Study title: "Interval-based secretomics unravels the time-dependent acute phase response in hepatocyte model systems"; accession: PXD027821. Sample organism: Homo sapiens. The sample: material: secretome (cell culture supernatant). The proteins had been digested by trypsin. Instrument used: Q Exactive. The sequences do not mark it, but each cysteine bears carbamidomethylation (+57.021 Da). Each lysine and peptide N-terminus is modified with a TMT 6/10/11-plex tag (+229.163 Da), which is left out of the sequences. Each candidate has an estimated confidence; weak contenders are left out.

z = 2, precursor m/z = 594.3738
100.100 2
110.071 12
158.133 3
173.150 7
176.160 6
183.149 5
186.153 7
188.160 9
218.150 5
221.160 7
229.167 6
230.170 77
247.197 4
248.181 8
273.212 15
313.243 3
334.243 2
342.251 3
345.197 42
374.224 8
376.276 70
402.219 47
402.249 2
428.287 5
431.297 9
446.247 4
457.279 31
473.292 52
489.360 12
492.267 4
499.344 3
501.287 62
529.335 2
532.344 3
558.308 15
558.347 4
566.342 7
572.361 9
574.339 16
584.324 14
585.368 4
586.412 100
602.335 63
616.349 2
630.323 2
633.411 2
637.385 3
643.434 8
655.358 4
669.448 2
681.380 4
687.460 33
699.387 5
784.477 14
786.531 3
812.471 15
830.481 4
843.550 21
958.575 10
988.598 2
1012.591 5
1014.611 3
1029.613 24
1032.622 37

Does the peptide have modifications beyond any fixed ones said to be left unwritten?
Modifications to report: none.

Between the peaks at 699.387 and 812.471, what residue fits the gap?
Difference 113.084, in line with leucine or isoleucine (L/I) (residue mass 113.084).

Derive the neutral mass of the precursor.
Taking the proton mass 1.00728 off the m/z and then multiplying by 2 gives 1186.733 Da.

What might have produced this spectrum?
DGVTPIK
Estimated confidence: 99%

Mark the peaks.
ion	m/z
tag ion	230.170
b1	345.197
a2	374.224
y1	376.276
b2	402.219
a3	473.292
y2	489.360
b3	501.287
a4	574.339
b4-H2O	584.324
prec-H2O^2+	585.368
y3	586.412
b4	602.335
y4-H2O	669.448
b5-H2O	681.380
y4	687.460
b5	699.387
a6	784.477
y5	786.531
b6	812.471
y6	843.550

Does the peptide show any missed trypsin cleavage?
No missed cleavages.